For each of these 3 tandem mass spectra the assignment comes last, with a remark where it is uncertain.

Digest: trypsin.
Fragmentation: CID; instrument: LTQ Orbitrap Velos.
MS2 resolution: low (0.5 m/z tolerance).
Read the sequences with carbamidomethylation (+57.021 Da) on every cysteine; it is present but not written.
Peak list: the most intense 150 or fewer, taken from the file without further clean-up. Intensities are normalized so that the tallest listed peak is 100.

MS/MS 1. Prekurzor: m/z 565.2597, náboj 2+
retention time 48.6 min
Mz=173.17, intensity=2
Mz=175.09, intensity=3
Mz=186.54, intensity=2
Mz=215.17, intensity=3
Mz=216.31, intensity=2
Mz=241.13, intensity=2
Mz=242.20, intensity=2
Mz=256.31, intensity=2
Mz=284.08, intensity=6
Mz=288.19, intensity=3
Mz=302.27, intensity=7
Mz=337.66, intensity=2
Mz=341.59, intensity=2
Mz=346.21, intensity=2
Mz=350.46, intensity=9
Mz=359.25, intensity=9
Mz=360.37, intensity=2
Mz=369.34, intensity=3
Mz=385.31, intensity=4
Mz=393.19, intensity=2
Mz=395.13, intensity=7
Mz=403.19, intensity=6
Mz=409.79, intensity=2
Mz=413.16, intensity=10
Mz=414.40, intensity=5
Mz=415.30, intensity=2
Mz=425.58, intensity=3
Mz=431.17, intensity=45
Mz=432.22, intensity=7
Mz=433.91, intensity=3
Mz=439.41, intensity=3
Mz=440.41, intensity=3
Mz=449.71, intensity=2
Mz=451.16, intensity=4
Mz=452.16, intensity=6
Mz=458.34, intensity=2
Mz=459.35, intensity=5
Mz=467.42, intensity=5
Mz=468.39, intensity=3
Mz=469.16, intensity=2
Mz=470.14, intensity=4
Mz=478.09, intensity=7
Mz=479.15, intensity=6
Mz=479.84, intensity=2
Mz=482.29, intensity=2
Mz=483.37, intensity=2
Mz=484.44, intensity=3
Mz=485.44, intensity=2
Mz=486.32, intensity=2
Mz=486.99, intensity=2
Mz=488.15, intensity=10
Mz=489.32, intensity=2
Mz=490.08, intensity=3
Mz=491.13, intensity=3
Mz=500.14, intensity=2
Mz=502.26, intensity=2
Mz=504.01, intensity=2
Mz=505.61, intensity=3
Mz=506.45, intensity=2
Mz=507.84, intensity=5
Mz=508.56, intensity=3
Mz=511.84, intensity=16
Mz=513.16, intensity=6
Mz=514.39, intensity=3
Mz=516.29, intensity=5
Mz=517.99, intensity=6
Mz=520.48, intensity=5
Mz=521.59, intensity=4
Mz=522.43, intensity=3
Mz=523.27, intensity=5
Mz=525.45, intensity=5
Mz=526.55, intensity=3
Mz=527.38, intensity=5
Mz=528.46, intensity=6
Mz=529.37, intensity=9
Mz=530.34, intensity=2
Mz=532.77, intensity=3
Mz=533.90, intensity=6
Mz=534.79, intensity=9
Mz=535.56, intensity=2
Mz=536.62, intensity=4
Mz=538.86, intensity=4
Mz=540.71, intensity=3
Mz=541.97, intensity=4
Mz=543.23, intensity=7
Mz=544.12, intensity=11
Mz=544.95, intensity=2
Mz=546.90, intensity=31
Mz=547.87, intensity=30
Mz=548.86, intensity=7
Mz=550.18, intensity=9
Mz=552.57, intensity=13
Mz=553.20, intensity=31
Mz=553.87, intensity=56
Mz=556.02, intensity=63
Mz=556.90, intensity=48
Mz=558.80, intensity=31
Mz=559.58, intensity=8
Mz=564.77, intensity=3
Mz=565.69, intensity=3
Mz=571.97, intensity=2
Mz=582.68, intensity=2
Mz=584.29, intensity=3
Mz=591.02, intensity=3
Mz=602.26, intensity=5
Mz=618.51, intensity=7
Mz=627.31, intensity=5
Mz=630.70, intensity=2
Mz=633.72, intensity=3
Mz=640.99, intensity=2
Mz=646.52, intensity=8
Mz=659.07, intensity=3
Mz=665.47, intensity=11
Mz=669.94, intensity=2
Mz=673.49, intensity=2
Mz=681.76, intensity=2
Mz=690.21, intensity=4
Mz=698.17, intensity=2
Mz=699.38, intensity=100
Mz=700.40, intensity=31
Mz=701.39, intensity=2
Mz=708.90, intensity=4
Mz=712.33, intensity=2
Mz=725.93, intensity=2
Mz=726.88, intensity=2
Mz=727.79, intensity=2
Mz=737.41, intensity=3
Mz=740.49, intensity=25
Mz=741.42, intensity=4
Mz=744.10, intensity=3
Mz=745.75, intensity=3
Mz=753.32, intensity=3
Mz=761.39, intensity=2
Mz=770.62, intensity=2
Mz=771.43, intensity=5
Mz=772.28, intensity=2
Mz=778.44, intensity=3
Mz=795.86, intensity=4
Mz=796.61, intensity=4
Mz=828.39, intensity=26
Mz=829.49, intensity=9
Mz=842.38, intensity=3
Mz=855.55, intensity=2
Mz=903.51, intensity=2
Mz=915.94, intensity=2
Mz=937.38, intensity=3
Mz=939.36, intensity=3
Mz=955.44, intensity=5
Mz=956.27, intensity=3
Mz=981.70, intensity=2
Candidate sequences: {"N(deam)GEEPNEALR": "99%"}
Measured neutral mass: 1128.505 Da
Peak labels:
| m/z | ion |
|---|---|
| 699.38 | y6 |
| 556.02 | precursor-H2O^2 |
| 431.17 | b4 |
| 700.40 | y6 iso1 |
| 828.39 | y7 |
| 413.16 | b4-H2O |
| 488.15 | y4 |
| 350.46 | y6^2 |
| 359.25 | y3 |
| 829.49 | y7 iso1 |
| 432.22 | b4 iso1 |
| 284.08 | b3-H2O |
| 403.19 | a4 |
| 955.44 | b9 |
| 956.27 | b9 iso1 |
| 288.19 | y2 |
| 937.38 | b9-H2O |
| 584.29 | y5-H2O |
| 175.09 | y1 |
| 842.38 | b8 |
| 753.32 | b7-H2O |
| 360.37 | y3 iso1 |
| 489.32 | y4 iso1 |

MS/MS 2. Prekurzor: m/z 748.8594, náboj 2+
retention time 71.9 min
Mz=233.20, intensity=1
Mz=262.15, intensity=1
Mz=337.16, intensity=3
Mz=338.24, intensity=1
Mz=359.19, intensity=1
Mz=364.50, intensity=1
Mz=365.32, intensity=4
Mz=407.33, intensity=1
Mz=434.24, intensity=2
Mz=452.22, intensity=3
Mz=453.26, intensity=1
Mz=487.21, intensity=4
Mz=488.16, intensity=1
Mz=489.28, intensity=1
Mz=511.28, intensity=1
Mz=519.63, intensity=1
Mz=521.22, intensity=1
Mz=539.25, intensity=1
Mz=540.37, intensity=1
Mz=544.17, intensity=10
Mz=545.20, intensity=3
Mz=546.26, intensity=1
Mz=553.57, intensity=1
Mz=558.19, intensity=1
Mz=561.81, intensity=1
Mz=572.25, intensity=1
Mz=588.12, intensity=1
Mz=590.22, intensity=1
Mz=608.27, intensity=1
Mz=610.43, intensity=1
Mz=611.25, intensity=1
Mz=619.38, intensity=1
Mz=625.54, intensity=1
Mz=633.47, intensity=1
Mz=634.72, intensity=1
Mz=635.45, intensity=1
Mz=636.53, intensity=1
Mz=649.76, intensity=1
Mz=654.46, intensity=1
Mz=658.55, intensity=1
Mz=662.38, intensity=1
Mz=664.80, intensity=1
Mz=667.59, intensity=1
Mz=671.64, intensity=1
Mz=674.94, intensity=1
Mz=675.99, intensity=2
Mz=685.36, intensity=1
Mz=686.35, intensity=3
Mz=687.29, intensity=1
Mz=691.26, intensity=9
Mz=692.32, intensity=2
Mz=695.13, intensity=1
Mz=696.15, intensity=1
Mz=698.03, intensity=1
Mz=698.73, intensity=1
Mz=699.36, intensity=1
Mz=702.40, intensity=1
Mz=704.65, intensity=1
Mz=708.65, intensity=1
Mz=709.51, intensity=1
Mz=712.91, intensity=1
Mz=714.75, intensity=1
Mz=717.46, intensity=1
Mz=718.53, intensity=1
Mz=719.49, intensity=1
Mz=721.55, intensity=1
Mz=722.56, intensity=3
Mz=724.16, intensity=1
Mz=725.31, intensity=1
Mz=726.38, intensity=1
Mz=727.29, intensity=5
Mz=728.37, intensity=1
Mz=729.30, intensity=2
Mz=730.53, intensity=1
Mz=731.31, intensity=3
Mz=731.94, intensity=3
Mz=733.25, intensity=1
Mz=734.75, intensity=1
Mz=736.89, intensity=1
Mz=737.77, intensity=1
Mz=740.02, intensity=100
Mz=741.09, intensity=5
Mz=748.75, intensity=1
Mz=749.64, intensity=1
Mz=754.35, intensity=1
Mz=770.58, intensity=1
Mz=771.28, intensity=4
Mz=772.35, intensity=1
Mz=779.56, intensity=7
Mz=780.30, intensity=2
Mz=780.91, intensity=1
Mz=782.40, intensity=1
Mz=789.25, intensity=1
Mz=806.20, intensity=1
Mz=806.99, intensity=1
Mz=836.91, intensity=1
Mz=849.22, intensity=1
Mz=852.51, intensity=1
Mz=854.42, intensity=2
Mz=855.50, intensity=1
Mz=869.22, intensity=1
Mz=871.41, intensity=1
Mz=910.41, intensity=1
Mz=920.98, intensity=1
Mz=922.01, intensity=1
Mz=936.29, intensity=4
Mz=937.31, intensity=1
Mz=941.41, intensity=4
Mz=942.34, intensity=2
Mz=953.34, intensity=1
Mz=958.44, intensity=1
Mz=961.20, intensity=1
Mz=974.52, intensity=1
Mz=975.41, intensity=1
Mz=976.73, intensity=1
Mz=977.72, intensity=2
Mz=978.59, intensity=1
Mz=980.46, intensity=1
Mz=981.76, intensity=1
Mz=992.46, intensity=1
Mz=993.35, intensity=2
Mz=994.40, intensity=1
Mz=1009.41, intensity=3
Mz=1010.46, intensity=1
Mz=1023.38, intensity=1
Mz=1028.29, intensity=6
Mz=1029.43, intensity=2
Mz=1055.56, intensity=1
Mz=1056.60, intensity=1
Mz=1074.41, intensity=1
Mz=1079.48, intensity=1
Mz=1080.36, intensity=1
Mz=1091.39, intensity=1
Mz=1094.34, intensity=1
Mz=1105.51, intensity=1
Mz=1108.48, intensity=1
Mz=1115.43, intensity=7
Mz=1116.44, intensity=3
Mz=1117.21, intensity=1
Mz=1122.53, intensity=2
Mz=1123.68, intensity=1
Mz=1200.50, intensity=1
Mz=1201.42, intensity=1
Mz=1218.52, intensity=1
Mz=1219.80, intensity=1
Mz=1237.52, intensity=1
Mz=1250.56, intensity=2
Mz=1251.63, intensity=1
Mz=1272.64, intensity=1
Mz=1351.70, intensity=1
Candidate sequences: {"QPGVSSSYFGPGASR": "99%"}
Measured neutral mass: 1495.704 Da
Peak labels:
| m/z | ion |
|---|---|
| 740.02 | precursor-H2O^2 |
| 544.17 | y6 |
| 691.26 | y7 |
| 1115.43 | y11 |
| 1028.29 | y10 |
| 487.21 | y5 |
| 941.41 | y9 |
| 936.29 | b9-NH3 |
| 545.20 | y6 iso1 |
| 452.22 | b5-NH3 |
| 337.16 | y7-H2O^2 |
| 1116.44 | y11 iso1 |
| 692.32 | y7 iso1 |
| 854.42 | y8 |
| 942.34 | y9 iso1 |
| 1029.43 | y10 iso1 |
| 855.50 | y8 iso1 |
| 937.31 | b9-NH3 iso1 |
| 453.26 | b5-NH3 iso1 |
| 488.16 | y5 iso1 |

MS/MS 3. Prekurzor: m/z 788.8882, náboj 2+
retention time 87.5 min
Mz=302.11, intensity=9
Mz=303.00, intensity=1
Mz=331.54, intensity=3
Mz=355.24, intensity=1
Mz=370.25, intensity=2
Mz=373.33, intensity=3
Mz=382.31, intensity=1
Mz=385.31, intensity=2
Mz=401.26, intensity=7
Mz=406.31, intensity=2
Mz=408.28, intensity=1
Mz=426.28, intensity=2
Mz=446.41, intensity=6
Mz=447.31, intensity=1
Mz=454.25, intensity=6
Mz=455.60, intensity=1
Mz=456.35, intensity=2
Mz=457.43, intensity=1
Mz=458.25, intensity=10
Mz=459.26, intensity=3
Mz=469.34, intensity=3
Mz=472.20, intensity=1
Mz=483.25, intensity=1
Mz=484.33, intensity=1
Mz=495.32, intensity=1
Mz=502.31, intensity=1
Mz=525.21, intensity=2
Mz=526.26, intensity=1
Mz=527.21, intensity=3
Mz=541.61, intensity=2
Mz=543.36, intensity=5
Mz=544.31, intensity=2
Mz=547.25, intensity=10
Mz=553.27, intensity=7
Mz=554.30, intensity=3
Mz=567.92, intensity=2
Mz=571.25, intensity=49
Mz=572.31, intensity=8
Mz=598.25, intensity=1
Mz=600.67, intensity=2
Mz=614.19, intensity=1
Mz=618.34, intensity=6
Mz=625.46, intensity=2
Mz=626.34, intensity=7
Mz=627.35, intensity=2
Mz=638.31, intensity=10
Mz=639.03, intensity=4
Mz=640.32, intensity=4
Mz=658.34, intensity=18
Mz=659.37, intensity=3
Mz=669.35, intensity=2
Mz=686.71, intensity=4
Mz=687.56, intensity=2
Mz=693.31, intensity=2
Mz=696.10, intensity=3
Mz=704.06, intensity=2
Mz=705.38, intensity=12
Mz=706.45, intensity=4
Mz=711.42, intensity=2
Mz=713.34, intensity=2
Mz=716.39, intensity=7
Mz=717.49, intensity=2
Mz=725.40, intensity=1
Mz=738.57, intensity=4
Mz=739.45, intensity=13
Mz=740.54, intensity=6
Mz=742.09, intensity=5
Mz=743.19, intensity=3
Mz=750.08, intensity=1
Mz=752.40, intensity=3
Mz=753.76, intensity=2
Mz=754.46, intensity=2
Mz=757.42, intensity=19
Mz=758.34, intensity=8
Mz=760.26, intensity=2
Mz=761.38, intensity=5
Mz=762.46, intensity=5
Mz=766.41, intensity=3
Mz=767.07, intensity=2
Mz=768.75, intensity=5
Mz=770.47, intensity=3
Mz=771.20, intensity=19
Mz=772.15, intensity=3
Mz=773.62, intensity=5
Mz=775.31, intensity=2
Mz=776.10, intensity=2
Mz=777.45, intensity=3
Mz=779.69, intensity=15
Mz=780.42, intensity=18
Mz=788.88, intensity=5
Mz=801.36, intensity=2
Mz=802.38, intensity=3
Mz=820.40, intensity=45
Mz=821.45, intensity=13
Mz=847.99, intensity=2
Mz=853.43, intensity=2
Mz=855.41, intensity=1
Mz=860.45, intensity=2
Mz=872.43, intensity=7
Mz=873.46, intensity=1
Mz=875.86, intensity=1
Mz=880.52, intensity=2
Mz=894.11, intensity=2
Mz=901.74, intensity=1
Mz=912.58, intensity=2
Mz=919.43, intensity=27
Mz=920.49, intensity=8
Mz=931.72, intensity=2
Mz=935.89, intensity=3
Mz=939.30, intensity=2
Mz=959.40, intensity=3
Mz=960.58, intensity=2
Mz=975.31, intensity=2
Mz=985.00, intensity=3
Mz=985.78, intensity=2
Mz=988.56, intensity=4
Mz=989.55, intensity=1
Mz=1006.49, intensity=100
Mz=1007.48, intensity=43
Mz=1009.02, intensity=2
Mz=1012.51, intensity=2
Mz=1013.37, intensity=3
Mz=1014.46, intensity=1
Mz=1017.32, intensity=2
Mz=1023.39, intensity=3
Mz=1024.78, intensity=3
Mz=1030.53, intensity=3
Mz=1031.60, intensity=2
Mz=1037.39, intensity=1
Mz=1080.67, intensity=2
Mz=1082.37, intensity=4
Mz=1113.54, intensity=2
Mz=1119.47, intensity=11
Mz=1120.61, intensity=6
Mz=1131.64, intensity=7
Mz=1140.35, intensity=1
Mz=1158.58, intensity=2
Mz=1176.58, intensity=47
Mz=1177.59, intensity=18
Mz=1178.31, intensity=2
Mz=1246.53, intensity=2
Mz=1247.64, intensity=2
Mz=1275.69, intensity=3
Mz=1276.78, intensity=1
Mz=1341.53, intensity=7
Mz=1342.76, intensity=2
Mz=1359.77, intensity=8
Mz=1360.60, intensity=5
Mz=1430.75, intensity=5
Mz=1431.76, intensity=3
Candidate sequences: no peptide assigned
Measured neutral mass: 1575.762 Da